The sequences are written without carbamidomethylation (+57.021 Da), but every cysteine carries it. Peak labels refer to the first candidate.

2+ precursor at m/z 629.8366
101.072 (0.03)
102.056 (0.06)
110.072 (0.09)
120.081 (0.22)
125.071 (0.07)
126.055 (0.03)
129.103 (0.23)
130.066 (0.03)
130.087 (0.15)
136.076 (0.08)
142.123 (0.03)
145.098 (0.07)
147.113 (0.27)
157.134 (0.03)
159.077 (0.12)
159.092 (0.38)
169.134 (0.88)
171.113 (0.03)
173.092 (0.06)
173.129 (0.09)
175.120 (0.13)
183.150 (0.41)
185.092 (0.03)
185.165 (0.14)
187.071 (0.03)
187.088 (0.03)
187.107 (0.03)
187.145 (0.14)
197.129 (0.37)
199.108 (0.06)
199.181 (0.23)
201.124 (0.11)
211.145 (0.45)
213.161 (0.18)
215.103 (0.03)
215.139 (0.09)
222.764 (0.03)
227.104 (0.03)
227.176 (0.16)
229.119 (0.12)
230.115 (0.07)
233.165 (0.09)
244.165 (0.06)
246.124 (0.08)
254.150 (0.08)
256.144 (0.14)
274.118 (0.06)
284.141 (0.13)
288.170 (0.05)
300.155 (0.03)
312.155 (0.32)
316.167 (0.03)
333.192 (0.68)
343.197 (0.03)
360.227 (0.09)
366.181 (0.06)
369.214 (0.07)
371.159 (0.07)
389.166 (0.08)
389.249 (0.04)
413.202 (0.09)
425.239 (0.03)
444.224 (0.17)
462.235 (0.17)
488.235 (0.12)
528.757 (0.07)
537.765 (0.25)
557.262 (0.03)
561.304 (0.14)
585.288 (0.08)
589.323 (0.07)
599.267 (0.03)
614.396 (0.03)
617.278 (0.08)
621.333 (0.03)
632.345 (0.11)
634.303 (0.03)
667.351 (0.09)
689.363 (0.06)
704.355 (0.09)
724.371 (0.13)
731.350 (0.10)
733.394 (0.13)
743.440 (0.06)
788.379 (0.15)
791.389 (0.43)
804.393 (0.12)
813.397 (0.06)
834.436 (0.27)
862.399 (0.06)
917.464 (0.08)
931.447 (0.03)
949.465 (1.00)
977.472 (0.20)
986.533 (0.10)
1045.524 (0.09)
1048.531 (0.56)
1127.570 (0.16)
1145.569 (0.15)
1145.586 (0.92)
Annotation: 949.47 = y8, 1145.59 = y10, 169.13 = internal PV-28, 333.19 = y2, 1048.53 = y9, 211.15 = b2, 183.15 = a2, 159.09 = immonium W, 197.13 = internal PV, 312.16 = internal PVD, 147.11 = y1, 834.44 = y7, 129.10 = y1-18, 462.24 = y3, 444.22 = y3-18, 1127.57 = y10-18, 130.09 = y1-17, 561.30 = y4, 733.39 = y6, 229.12 = internal VE, 201.12 = internal VE-28, 632.35 = y5, 413.20 = internal PVDT, 585.29 = internal PVDTTA, 389.17 = internal DTTA, 145.10 = internal TA-28, 102.06 = immonium E, 173.09 = internal TA, 931.45 = y8-18, 425.24 = b4, 215.10 = internal VD, 316.17 = y2-17, 300.16 = internal AVE, 171.11 = internal AV, 187.11 = internal VD-28
Rank 1: LPVDTTAVEWK
Chance of being right: 99%
Other candidates: nothing close
Molecular formula: C58H91N13O18
Monoisotopic mass: 1257.6605 Da
Share of listed intensity explained: 59%
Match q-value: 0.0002
From protein: DM2 domain-containing protein (SMACR_07805, A0A8S8ZKA4)
Taxon: Sordaria macrospora
Neutral mass: 1257.659 Da
Stretches of unproven order: none

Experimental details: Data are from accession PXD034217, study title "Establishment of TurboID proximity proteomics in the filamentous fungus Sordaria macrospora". The sample was obtained from Sordaria macrospora. Sample conditions: material: mycelium; medium: Sordaria Westergaard's medium with 50 nM biotin and 40 mg/L arginine; time: 4 days growth; treatment: biotin boost 10 µM, 30 min; extract: biotin affinity purification (Strep-Tactin). Protease for the digest: trypsin. Acquired on Q Exactive HF. Peaks come from MaxQuant's processed lists, in which most multiply charged fragments are given as 1+.